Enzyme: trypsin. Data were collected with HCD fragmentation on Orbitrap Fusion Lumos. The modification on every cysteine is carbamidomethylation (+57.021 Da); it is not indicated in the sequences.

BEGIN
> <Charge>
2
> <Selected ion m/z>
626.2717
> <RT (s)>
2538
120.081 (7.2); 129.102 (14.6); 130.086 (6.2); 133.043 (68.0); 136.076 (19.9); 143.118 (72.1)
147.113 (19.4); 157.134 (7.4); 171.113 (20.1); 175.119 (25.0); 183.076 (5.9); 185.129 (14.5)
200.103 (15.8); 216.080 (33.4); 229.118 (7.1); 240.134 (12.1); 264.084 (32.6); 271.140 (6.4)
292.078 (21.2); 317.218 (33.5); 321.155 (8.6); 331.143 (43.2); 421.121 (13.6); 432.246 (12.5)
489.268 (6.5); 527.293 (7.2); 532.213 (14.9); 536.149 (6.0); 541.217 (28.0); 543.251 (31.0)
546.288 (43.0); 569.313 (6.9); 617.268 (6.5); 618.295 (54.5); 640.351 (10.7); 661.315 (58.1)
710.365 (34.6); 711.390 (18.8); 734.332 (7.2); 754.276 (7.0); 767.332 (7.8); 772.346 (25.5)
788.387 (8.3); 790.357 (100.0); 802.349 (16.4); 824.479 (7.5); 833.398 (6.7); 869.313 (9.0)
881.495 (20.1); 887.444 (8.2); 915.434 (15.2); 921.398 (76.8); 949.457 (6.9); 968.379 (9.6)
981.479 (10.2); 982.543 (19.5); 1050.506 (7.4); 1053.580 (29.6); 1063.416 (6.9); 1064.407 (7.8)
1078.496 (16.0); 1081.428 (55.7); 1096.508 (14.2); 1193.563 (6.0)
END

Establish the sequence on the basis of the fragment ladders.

In neutral form, the 2+ precursor at m/z 626.2717 has a mass of 1250.529 Da.

From a start of water plus a proton (19.018), the y ions read from the C-terminal end:
y1 147.113: +128.095 = K
y3 317.218: +170.105 = a gap consistent with A + V, or G + L/I
y4 432.246: +115.028 = possibly D
y5 489.268: +57.022 = G
y6 546.288: +57.020 = G
y7 661.315: +115.027 = D
y8 790.357: +129.042 = E
y9 921.398: +131.041 = M
y10 1081.428: +160.030 = C(+57.02)
Whole peptide (MH+) minus the last y ion: 170.11 = a gap consistent with A + V, or G + L/I

b ladder (N-terminus first), start = proton (1.007):
b2 171.113: +170.106 = a gap consistent with A + V, or G + L/I
b3 331.143: +160.030 = C(+57.02)

That gives (170.106 Da)CMEDGG(115.028 Da)(170.105 Da)K; these steps do not settle the rest.

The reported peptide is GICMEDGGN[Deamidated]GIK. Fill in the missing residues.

GI weighs 170.106, for the gap of 170.106.
N[Deamidated] weighs 115.027, for the gap of 115.028.
GI weighs 170.106, for the gap of 170.105.
Total: 1250.527 Da calculated, 1250.529 Da from the precursor.

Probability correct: 99%
Marked peaks:
129.102  y1-H2O
130.086  y1-NH3
133.043  imm C(cam)
143.118  a2
147.113  y1
171.113  b2
264.084  int CM-CO
292.078  int CM
317.218  y3
331.143  b3
421.121  int CME
432.246  y4
489.268  y5
532.213  y10-H2O²⁺
536.149  int CMED
541.217  y10²⁺
546.288  y6
617.268  precursor-H2O²⁺
661.315  y7
772.346  y8-H2O
790.357  y8
921.398  y9
1063.416  y10-H2O
1064.407  y10-NH3
1081.428  y10